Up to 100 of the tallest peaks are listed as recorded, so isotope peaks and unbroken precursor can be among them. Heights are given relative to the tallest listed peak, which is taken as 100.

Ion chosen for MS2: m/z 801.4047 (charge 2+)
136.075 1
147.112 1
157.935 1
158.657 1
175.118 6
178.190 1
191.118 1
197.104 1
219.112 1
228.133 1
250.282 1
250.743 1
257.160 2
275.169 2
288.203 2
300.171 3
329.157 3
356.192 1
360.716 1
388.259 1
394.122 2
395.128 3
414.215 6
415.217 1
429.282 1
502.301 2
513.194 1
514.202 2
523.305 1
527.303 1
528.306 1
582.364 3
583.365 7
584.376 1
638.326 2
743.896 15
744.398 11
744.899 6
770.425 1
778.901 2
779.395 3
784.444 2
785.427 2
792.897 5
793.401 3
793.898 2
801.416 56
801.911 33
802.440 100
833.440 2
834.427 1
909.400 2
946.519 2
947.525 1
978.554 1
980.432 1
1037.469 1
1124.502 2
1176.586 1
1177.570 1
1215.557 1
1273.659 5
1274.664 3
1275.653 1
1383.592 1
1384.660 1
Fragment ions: 175.12 is y1 +R, 833.44 is y8, 946.52 is y9 +L, 1176.59 is y11 +TE, 1273.66 is y12 +P, 743.90 is y14(2+) +GR, 329.16 is b3 +DGR, 1215.56 is b12, 257.16 is y2-17, 792.90 is precursor-17(2+), 228.13 is internal LGG, 744.40 is y14(2+)+i, 744.90 is y14(2+)+2i, 793.40 is precursor-17(2+)+i, 793.90 is precursor-17(2+)+2i, 947.53 is y9+i, 1274.66 is y12+i
Assignment: DGRPTELGGC(+57.02)TAIVR (99%)
Elemental formula: C65H112N22O23S | Calculated monoisotopic mass: 1600.7991 Da | Protein: VIP36-like protein (LMAN2L, Q9H0V9) | Organism: Homo sapiens

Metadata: Organism: Homo sapiens. Digestion protease: trypsin. Mass spectrometer used: Orbitrap Fusion Lumos.